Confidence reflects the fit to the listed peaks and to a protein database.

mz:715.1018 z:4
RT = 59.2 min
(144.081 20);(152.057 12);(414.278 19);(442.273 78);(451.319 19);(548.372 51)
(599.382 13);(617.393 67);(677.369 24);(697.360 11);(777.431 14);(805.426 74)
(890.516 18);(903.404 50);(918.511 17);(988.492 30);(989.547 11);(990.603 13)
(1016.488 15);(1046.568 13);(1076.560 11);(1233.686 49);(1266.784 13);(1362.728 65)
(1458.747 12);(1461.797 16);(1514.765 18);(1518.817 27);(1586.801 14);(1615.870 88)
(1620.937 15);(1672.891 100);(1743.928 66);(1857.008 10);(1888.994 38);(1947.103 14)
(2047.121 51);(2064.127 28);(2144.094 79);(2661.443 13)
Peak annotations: a(1) (414.278), b(1) (442.273), b(5)-H3PO4 (903.404), y(6) (990.603), b(6)-H3PO4 (1016.488), y(9) (1233.686), y(10) (1362.728), y(11) (1461.797), y(12) (1518.817), y(13) (1615.870), y(14) (1672.891), y(15) (1743.928), y(16) (1857.008)
Peptide call: [+304.2071]-HPS[+79.9663]S[+79.9663]QLAGPGVEGGEGTQK[+304.2071]PR (99%)
Mods: a TMTpro tag on the N-terminus, phosphorylation on S3, phosphorylation on S4 and a TMTpro tag on K19
Elemental formula: C103[13C]14H193N31[15N]4O43P2
Theoretical neutral mass: 2856.3818 Da
Precursor error: -1.3 ppm
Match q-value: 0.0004

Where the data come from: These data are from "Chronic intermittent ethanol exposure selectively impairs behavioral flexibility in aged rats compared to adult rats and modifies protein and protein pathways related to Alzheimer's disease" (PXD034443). Source organism: Rattus norvegicus. Conditions of this sample: material: hippocampus; time: young adult (8 weeks old at start); extract: phosphopeptide enrichment; tmt mix: ethanol gavage and water gavage rats; fraction: 10. Digestion: trypsin. Data acquired on Q Exactive HF.